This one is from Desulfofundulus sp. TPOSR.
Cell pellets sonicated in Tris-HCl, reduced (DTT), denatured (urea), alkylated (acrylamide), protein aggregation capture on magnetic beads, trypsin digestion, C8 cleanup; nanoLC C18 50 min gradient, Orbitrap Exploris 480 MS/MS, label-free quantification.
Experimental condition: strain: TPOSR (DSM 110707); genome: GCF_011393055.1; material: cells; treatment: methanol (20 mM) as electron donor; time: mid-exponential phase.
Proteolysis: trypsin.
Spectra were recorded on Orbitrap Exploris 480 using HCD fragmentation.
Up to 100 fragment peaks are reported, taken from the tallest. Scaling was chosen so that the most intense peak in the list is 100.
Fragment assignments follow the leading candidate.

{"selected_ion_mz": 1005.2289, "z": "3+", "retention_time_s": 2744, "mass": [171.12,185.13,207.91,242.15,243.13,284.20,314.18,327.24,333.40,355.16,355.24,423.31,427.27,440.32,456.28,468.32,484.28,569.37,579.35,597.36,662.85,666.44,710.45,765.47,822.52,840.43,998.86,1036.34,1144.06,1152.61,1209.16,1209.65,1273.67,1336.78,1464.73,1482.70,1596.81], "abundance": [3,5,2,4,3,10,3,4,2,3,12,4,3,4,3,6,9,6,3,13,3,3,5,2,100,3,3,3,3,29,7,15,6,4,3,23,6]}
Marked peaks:
y6	569.37
y8	822.52
y21²⁺	1152.61
y22²⁺	1209.16
y23²⁺	1273.67
b2	171.12
b3	284.20
b4	355.24
b5	468.32
b6	597.36
b7	710.45
b6-H2O	579.35
a4	327.24
a5	440.32
int(LA)	185.13
int(GLA)	242.15
int(LE)	243.13
int(ALE)	314.18
int(PQE)	355.16
Likeliest peptide: LGLALELPQESLGLDKHYVDPRPLLVGA
Confidence: probable
Not ruled out: none
Modified residues: none | Chemical formula: C138H225N35O40 | Explained intensity: 70% | Bonds covered: 8 of 27 | From protein: Heterodisulfide reductase subunit B (SAMN02745219_03087, A0A1M6L8S5) | Location: 260-287 | Residues the ladder does not order: L1-G2, P8-D20, P21-R22, P23-A28